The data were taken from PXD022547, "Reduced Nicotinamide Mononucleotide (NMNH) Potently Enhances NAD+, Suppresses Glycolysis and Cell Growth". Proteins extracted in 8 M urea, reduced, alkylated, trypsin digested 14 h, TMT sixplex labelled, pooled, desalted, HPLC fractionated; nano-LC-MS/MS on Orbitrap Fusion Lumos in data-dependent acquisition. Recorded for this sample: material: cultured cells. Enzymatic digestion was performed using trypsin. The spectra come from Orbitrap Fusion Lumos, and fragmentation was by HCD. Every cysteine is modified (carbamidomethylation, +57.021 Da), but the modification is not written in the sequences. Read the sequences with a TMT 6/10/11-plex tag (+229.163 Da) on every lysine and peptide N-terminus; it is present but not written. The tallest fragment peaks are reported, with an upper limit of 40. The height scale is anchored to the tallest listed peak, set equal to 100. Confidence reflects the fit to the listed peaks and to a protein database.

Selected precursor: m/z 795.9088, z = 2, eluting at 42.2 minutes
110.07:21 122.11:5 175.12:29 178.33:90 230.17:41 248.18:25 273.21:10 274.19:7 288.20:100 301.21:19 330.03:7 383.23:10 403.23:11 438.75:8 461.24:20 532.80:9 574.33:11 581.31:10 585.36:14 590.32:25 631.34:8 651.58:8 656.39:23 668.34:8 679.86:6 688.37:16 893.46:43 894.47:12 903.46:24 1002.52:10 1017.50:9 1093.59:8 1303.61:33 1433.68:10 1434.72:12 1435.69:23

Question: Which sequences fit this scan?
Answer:
1) ACIGGTNVGEDIR | 99%

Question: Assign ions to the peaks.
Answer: y1 (175.12), y2 (288.20), y3 (403.23), y10 (1017.50), b1 (301.21), b2 (461.24), b3 (574.33), b4 (631.34), b5 (688.37), b7 (903.46), b8 (1002.52), b11 (1303.61), a1 (273.21), cleaved tag (230.17)

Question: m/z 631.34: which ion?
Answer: The m/z 631.34 peak is b4, meaning the first 4 residues (ACIG), charge 1+.

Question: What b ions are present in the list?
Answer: b1, b2, b3, b4, b5, b7, b8 and b11.